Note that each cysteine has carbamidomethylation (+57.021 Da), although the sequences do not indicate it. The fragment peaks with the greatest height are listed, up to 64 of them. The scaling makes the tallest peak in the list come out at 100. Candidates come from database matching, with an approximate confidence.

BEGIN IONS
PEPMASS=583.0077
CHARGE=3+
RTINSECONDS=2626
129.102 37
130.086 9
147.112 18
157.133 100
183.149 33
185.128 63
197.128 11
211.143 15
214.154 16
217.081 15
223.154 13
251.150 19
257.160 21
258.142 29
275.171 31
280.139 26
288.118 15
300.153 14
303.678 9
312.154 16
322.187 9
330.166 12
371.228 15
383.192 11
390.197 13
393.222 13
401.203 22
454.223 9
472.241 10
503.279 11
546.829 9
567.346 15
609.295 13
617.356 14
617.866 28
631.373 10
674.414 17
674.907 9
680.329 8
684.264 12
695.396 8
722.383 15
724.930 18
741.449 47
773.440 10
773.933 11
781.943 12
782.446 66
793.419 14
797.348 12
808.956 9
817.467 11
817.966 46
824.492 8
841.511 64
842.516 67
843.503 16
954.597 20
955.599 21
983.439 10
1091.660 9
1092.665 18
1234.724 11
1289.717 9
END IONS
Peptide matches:
#1 LADTIAAHLPLKLDQK - 99%
Chemical formula: C79H135N21O23
Calculated mass: 1746.0040 Da
Precursor error: -1.5 ppm
Bonds covered: 12 of 15
Observed mass: 1746.001 Da
Order taken from the database: I5-A7, P10-L11
Ion assignments:
ion	m/z
y1+ +K	147.112
y2+ +Q	275.171
y3+ +D	390.197
y4+ +L	503.279
y5+ +K	631.373
y7+ +PL	841.511
y8+ +L	954.597
y9+ +H	1091.660
y14++	781.943
y15++ +A	817.467
b2+ +LA	185.128
b3+ +D	300.153
b4+ +T	401.203
b8+	793.419
y1-H2O+	129.102
y1-NH3+	130.086
y2-H2O+	257.160
y2-NH3+	258.142
y7-NH3+	824.492
y14-NH3++	773.440
y15-NH3++	808.956
b4-H2O+	383.192
a2+	157.133
int. AAH	280.139
int. ADT	288.118
int. DTI-H2O	312.154
int. AHL	322.187
int. DTI	330.166
int. IAAH	393.222
int. PLKLD	567.346
y7+ isotope	842.516
y8+ isotope	955.599

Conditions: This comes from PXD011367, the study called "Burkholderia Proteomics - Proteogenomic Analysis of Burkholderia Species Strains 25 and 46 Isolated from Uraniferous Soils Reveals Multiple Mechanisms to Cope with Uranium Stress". Species of origin: Burkholderia sp. H5.7(2011). Recorded for this sample: strain: SRS-46; genome: SAMN08567954; material: cells; treatment: untreated (no uranium); dose: 0 µM uranium; time: 1 day; medium: 4 M medium with 0.04% yeast extract. Enzymatic digestion was performed using trypsin. MS instrument: Q Exactive.